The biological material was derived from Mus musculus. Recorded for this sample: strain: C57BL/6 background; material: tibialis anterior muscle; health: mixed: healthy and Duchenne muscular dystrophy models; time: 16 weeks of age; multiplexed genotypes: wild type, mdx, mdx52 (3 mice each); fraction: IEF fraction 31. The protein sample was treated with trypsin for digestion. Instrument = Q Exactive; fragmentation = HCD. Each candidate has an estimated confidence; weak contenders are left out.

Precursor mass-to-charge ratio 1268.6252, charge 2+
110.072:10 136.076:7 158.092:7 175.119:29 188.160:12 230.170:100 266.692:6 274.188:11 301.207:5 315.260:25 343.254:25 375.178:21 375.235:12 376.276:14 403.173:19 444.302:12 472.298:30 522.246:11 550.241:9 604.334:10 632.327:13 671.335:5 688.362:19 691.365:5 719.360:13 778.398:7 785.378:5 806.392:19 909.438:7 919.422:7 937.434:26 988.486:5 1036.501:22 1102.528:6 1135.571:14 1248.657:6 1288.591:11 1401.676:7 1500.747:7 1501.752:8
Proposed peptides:
1) [TMT6plex]-LEC[Carbamidomethyl]SSMVVLGENWNPSETVR (confidence 99%)
Molecular formula: C105[13C]4H175N28[15N]O36S2
Calculated mass: 2535.2300 Da
Error: +2.3 ppm
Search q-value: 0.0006
Protein: N-lysine methyltransferase SMYD2 (Smyd2, Q8R5A0)
Organism: Mus musculus
Precursor neutral mass: 2535.236 Da
Matched peaks:
mz,ion
158.09,y1-NH3
175.12,y1
230.17,intact tag
274.19,y2
315.26,a1
343.25,b1
375.24,y3
444.30,a2
472.30,b2
604.33,a3
632.33,b3
671.34,y6-NH3
688.36,y6
691.37,a4
719.36,b4
778.40,a5
785.38,y7-NH3
806.39,b5
909.44,y16²⁺
919.42,b6-H2O
937.43,b6
988.49,y8
1036.50,b7
1102.53,y9
1135.57,b8
1248.66,b9
1288.59,y11
1401.68,y12
1500.75,y13
1501.75,y13 M+1